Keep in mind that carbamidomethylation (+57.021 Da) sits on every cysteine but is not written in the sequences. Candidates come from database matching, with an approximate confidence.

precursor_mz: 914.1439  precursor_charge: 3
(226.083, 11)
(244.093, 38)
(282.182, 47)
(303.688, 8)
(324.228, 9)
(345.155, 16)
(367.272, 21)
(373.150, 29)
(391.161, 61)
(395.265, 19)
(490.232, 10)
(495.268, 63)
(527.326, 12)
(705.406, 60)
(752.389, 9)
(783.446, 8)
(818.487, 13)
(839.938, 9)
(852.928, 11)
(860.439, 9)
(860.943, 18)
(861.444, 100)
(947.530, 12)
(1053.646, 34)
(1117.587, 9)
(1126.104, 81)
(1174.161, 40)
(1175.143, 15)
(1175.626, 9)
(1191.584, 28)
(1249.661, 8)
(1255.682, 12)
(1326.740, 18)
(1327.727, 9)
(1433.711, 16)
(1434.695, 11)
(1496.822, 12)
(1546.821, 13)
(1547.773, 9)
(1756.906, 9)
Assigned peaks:
495.268 → y(5)
705.406 → y(7)
818.487 → y(8)
947.530 → y(9)
1126.104 → y(21)^2
244.093 → b(2)
391.161 → b(3)
490.232 → b(4)
1117.587 → y(21)-17^2
226.083 → b(2)-18
373.150 → b(3)-18
1547.773 → b(14)-18
324.228 → int LPL
Sequences that fit:
1) ENFVPAAYRDLAFADLELPLPGGHK | good
Share of listed intensity explained: 44% | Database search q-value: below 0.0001

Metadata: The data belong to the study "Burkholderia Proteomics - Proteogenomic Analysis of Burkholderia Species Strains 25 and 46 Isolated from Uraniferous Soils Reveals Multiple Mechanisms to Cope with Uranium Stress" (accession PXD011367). Sampled organism(s): Burkholderia sp. H5.7(2011). Sample conditions: strain: SRS-46; genome: SAMN08567954; material: cells; treatment: untreated (no uranium); dose: 0 µM uranium; time: 1 day; medium: 4 M medium with 0.04% yeast extract. The peptides come from proteins digested with trypsin. Data were collected on Q Exactive.